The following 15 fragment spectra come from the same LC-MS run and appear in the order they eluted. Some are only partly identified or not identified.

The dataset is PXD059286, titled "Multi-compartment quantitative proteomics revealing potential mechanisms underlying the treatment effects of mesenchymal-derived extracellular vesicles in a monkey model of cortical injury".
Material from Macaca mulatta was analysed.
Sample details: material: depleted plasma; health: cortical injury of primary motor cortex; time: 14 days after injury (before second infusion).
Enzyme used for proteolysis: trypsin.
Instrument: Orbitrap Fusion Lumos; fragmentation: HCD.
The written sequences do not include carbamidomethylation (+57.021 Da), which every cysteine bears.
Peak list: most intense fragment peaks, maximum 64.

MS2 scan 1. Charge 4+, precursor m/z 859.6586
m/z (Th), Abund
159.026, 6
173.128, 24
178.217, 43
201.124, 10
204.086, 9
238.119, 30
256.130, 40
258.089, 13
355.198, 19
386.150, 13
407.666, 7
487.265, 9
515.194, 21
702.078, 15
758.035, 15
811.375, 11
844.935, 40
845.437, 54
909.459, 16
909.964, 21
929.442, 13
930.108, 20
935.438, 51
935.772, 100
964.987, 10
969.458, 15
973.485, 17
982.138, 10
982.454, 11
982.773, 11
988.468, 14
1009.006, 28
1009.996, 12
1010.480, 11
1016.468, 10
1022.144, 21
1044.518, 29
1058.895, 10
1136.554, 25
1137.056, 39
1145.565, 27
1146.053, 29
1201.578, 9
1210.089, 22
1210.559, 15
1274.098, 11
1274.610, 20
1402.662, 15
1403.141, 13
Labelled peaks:
256.13  b3-18
355.20  b4-18
386.15  int(PCQ)
487.27  y4
515.19  int(PCQE)
844.94  y14^2+
845.44  y14^2+ isotope
909.46  y15^2+
909.96  y15^2+ isotope
935.44  y23^3+
935.77  y23^3+ isotope
964.99  y16-17^2+
973.49  y16^2+
1009.01  y17^2+
1044.52  y18^2+
1136.55  y19-18^2+
1137.06  y19-17^2+
1145.57  y19^2+
1201.58  y20-17^2+
1210.09  y20^2+
1274.10  y21^2+
1274.61  y21^2+ isotope
1402.66  y23^2+
Potential peptides:
- ATTVTGTPCQEW(ox)AAQEPHSHRIFTPETNPR [toss-up, 40%]

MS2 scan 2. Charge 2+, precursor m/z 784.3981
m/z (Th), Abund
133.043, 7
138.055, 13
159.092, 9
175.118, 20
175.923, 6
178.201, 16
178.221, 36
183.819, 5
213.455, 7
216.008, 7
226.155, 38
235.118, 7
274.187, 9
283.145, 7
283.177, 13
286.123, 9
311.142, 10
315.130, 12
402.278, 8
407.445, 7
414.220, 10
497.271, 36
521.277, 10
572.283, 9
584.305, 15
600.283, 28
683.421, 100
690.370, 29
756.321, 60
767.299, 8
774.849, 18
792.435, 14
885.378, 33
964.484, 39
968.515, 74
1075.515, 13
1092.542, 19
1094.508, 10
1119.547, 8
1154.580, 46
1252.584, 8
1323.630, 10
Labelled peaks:
175.12  y1
226.16  int(PK)
283.18  int(GPK)
286.12  b3
414.22  b4
572.28  a6
600.28  b6
683.42  y6
690.37  y13^2+
885.38  b9
968.52  y9
1154.58  y11
Potential peptides:
- MGPKGEP(ox)GDPANLLR [toss-up, 40%]

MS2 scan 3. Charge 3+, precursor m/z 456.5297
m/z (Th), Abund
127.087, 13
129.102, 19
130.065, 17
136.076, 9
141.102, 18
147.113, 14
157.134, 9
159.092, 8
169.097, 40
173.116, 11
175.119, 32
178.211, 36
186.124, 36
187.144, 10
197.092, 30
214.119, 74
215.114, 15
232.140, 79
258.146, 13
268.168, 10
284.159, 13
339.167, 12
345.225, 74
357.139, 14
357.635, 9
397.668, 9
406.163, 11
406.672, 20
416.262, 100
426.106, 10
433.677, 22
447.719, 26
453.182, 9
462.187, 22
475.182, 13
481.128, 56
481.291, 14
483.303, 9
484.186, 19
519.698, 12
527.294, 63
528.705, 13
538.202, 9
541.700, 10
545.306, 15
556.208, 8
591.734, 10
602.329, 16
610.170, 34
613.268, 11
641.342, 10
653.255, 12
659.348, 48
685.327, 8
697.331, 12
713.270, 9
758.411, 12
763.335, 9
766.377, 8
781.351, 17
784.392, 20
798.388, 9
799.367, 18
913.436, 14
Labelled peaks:
173.12  y3^2+
175.12  y1
186.12  a2
197.09  b2-17
214.12  b2
215.11  y2-17
232.14  y2
345.23  y3
416.26  y4
481.13  b4
519.70  y10-17^2+
527.29  y5-18
545.31  y5
602.33  y6
610.17  b5
641.34  y7-18
659.35  y7
758.41  y8
Potential peptides:
- VNVDEVGGEALGR + an iron(III) ion in place of three protons (+52.911 Da) (site open) [very likely, 90%]

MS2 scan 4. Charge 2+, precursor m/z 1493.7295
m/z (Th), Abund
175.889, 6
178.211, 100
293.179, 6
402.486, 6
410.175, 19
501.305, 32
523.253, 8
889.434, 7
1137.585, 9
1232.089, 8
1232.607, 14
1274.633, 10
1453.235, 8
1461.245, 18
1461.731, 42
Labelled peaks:
410.18  b3
501.31  y4
523.25  b4
1137.59  y10
1232.09  y21^2+
1274.63  y11
Potential peptides:
- YVM(ox)LPVADQYNCIKHYEGSTVPEKK as its M+1 isotope [toss-up, 60%]

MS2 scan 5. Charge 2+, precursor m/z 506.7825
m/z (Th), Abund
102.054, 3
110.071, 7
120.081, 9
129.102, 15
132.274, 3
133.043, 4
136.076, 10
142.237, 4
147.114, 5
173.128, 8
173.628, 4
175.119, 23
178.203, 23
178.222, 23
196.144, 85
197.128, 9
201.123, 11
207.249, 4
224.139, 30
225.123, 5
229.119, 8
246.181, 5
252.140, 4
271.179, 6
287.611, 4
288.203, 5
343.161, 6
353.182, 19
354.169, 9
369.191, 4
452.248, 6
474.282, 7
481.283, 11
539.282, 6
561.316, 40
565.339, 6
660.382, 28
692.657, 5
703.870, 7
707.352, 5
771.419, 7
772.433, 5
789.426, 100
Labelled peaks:
175.12  y1
224.14  b2-18
225.12  b2-17
271.18  y2-17
288.20  y2
353.18  b3
452.25  b4
474.28  y3
539.28  b5
561.32  y4
660.38  y5
707.35  b6-18
771.42  y6
Potential peptides:
- QIE(-h2o)VSWLR [toss-up, 50%]

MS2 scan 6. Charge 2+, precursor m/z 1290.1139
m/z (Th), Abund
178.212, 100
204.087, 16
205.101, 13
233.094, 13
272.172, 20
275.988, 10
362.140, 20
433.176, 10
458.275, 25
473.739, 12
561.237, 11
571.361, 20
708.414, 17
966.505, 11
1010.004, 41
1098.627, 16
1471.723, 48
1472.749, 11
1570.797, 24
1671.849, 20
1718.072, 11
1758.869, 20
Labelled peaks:
205.10  a2
233.09  b2
272.17  y2
362.14  b3
433.18  b4
458.28  y4
561.24  b5
571.36  y5
708.41  y6
1010.00  y18^2+
1471.72  y13
1570.80  y14
1671.85  y15
1758.87  y16
Potential peptides:
- TMEAQPYSTVGN(deam)SNNYLHLSVPR [long shot, 35%]
- TMEAQPYSTVGNSN(deam)NYLHLSVPR [long shot, 35%]
- TMEAQPYSTVGNSNN(deam)YLHLSVPR [long shot, 25%]

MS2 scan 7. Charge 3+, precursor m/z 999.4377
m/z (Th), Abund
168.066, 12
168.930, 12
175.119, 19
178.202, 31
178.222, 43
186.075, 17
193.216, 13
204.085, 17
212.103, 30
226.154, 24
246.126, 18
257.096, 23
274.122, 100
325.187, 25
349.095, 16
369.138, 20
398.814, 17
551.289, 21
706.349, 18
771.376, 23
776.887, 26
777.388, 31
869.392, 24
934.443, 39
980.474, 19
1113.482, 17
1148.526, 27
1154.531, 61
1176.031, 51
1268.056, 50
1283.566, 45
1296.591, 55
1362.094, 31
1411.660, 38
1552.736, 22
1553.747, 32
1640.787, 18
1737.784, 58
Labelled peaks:
175.12  y1
212.10  int(PN)
246.13  a2
274.12  b2
325.19  int(PNL)
551.29  y5
706.35  y12^2+
771.38  y7
869.39  y15^2+
934.44  y8
1113.48  b19^2+
1154.53  y10
1176.03  y20^2+
1268.06  y22^2+
1283.57  y11
1296.59  y23^2+
1362.09  y24^2+
1411.66  y12
1737.78  y15
Potential peptides:
- LCMGPSPNLCEPNN(deam)KEGYYGYTGAFR [toss-up, 55%]
- LCMGPSPNLCEPN(deam)NKEGYYGYTGAFR [long shot, 35%]

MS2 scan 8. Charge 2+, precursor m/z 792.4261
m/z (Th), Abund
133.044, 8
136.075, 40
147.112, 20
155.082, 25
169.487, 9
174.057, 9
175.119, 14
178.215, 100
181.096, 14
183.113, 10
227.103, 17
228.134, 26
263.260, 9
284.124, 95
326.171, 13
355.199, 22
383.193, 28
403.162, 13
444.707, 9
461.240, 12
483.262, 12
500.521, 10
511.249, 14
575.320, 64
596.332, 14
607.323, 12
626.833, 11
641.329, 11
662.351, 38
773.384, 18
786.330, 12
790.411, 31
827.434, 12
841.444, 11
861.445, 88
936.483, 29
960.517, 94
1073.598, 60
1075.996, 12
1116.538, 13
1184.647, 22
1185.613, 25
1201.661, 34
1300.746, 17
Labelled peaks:
147.11  y1
155.08  b2
227.10  int(PE)
228.13  int(VQ)
284.12  b3
326.17  int(PEV)
355.20  a4
383.19  b4
403.16  int(SPW(diox))
461.24  y3-17
511.25  b5
575.32  y4
662.35  y5
773.38  y6-17
790.41  y6
861.45  y7
960.52  y8
1073.60  y9
1201.66  y10
Potential peptides:
- GPEVQLVAQSPW(diox)LK [very likely, 85%]
Intensity explained: 62% | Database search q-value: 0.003 | Residues the ladder does not order: G1-P2, P11-L13

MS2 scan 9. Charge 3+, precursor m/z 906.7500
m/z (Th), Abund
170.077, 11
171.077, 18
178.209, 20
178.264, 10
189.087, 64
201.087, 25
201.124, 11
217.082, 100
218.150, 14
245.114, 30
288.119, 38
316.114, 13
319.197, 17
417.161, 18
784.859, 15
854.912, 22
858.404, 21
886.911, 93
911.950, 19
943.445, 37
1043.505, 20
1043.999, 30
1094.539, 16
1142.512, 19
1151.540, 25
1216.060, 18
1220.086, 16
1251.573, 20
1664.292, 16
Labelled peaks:
189.09  a2
201.09  int(EA)
201.12  y2-17
217.08  b2
218.15  y2
288.12  b3
316.11  int(AED)
319.20  y3
417.16  b4
784.86  y13^2+
854.91  y15-64^2+
858.40  y14^2+
886.91  y15^2+
943.45  y16^2+
1043.51  y18^2+
1044.00  y18^2+ isotope
1151.54  y20^2+
1216.06  y21^2+
1251.57  y22^2+
Potential peptides:
- SEAEDTSLLGFMQDYM(ox)QHATKTAK [likely, 65%]
- SEAEDTSLLGFM(ox)QDYMQHATKTAK [long shot, 25%]

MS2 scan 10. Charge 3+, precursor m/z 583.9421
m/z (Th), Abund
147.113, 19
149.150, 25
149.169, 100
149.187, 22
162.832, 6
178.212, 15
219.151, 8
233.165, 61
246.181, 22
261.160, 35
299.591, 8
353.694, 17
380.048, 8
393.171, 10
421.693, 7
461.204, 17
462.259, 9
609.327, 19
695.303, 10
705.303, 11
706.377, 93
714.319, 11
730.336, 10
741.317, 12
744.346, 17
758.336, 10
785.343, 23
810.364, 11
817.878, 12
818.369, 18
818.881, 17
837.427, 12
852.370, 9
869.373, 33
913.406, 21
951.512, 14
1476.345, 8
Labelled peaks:
147.11  y1
233.17  a2
246.18  y2
261.16  b2
353.69  y6^2+
461.20  int(PFSE)
462.26  y4
609.33  y5
706.38  y6
785.34  b7
810.36  y14-17^2+
818.88  y14^2+
837.43  y7
913.41  b8
Potential peptides:
- LFVTNGEQMPFSEVK with an aluminium ion in place of three protons (+23.958 Da) (unlocalised) [very likely, 90%]

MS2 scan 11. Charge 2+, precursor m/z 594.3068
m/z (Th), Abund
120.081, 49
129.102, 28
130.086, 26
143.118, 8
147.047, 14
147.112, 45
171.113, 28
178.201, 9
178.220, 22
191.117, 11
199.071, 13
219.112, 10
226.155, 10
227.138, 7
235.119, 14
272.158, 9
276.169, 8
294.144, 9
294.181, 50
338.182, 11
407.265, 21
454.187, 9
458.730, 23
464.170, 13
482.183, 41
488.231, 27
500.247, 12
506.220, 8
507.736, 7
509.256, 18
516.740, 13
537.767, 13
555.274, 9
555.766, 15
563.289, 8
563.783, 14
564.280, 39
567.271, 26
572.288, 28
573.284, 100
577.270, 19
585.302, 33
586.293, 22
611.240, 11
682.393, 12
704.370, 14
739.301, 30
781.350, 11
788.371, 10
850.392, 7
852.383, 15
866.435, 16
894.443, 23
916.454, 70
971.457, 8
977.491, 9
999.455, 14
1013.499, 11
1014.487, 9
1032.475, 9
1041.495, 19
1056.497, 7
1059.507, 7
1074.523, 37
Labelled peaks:
120.08  F immonium
129.10  y1-18
130.09  y1-17
143.12  a2
147.11  y1
171.11  b2
272.16  b3
276.17  y2-18
294.18  y2
407.27  y3
458.73  y7^2+
500.25  y8-18^2+
506.22  b5
509.26  y8^2+
537.77  y9^2+
585.30  prec-18^2+
682.39  y5
781.35  b7
916.45  y7
1013.50  a9
1041.50  b9
1074.52  y9
Potential peptides:
- LGTPDFQLFK + a sodium ion in place of a proton (+21.982 Da) (site open) [very likely, 90%]

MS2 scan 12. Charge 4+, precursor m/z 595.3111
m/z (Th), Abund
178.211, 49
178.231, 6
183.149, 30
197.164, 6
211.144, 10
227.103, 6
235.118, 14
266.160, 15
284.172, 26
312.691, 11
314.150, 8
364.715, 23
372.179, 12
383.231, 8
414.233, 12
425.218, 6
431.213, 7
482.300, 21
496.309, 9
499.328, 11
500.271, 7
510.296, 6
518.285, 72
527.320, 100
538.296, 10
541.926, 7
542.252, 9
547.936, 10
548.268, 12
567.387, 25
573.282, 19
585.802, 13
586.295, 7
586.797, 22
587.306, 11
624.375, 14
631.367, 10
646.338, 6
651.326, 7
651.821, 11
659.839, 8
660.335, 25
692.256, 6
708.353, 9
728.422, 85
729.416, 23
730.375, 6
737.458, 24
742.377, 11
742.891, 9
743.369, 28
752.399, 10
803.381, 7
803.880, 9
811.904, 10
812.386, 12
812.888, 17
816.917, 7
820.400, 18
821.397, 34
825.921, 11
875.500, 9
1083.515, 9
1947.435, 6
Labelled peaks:
183.15  int(LP-28)
211.14  int(LP)
235.12  int(PH)
266.16  y2-18
284.17  y2
312.69  b6^2+
364.72  y6^2+
372.18  int(PHH)
414.23  b4
499.33  a5
500.27  y4-18
510.30  b5-17
518.29  y4
527.32  b5
547.94  y14^3+
548.27  y14^3+ isotope
586.80  b11^2+
624.38  b6
631.37  y5
651.33  b12-18^2+
651.82  b12-17^2+
660.34  b12^2+
728.42  y6
737.46  b7
743.37  b14-18^2+
812.39  y14-18^2+
812.89  y14-17^2+
816.92  b15-18^2+
821.40  y14^2+
825.92  b15^2+
875.50  y7
Potential peptides:
- KGEVLPLPEANFPSFPLPHHK with an aluminium ion in place of three protons (+23.958 Da) (unlocalised) [very likely, 90%]

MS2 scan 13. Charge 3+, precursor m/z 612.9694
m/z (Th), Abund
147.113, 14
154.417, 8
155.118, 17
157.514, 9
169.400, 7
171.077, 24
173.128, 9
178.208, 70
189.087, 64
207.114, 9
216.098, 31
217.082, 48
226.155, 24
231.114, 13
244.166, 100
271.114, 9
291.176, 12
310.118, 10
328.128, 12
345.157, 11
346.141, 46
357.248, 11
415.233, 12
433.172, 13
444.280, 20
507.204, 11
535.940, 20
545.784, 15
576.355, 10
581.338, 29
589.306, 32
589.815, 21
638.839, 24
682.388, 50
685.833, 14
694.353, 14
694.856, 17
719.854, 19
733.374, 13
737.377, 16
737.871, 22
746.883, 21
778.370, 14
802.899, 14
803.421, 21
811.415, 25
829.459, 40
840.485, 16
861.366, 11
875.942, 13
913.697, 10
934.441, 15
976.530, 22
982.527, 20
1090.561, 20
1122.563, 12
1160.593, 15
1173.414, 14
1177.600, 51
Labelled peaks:
147.11  y1
189.09  a2
217.08  b2
226.16  y2-18
244.17  y2
291.18  y5^2+
345.16  int(FS(-h2o)Q)
346.14  b3-18
357.25  y3
415.23  y7^2+
433.17  b4
444.28  y4
545.78  y9^2+
581.34  y5
589.31  y10^2+
638.84  y11^2+
682.39  y6
694.35  y12-17^2+
694.86  y12-17^2+ isotope
737.38  y13^2+
829.46  y7
861.37  b8
976.53  y8
1090.56  y9
1160.59  y10-17
1177.60  y10
Potential peptides:
- SEFS(-h2o)QVSNFFTHSLPK [very likely, 85%]
Intensity explained: 57% | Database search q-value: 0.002 | Species: Macaca mulatta | Residues the ladder does not order: S1-E2

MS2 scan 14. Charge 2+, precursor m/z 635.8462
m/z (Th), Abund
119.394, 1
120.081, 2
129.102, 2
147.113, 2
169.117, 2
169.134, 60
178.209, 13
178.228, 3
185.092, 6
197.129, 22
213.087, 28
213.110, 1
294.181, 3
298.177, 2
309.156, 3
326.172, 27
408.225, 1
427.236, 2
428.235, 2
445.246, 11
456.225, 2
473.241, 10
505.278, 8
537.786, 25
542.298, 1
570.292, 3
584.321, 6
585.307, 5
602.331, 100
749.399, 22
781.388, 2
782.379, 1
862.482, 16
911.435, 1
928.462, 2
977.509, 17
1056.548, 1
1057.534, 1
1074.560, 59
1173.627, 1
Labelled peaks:
120.08  F immonium
129.10  y1-18
147.11  y1
169.13  a2
185.09  int(PD-28)
197.13  b2
213.09  int(PD)
294.18  b3
309.16  int(PPN)
326.17  int(PDL)
408.23  y3
456.23  int(FPPN)
473.24  int(PDLF)
505.28  y4
537.79  y9^2+
570.29  int(PDLFP)
585.31  y5-17
602.33  y5
749.40  y6
862.48  y7
977.51  b9
1056.55  y9-18
1057.53  y9-17
1074.56  y9
1173.63  y10
Potential peptides:
- PVPDLFPPNFK [near certain, 99%]
Intensity explained: 90% | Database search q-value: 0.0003 | Residues the ladder does not order: none

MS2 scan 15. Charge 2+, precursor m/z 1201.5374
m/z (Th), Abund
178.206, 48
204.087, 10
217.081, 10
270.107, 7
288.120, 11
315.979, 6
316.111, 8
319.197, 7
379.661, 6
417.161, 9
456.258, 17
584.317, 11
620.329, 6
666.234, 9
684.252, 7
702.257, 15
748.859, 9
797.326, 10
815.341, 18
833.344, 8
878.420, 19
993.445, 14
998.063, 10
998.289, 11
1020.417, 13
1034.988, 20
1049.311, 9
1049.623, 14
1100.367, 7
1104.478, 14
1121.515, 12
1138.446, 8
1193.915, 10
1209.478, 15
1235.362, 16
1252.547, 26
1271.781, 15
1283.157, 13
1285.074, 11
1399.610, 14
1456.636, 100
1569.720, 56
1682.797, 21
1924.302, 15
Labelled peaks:
217.08  b2
270.11  b3-18
288.12  b3
316.11  int(AED)
319.20  y3
417.16  b4
456.26  y4
584.32  y5
702.26  b7-18
815.34  b8-18
833.34  b8
878.42  y7
993.45  y8
1104.48  y9-17
1121.52  y9
1252.55  y10
1399.61  y11
1456.64  y12
1569.72  y13
1682.80  y14
Potential peptides:
- SEAEDTSLLGFMQDYMQHATK [near certain, 99%]
Intensity explained: 57% | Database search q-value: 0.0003 | Residues the ladder does not order: S1-E2, D5-S7, Y15-M16, A19-K21